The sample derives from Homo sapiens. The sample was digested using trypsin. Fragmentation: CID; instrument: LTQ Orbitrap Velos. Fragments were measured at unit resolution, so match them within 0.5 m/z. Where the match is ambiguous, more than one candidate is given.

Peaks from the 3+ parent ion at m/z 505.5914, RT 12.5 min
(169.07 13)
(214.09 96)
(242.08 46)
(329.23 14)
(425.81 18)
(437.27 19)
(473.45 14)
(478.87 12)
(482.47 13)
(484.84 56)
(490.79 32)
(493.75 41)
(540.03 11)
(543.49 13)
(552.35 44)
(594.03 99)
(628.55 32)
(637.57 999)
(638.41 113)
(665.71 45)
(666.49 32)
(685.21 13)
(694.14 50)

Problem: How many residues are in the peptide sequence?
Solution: The peptide is 12 residues long.

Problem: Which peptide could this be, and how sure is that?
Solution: (cam)-AISTRYTLDFDR [85%]

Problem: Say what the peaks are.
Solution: 552.35 y(4); 594.03 y(9)++; 637.57 y(10)++; 694.14 y(11)++; 242.08 b(2); 628.55 y(10)-H2O++; 214.09 a(2)

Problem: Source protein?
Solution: Aggrecan core protein (ACAN, P16112), residues 159 to 170.

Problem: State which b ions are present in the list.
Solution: b2.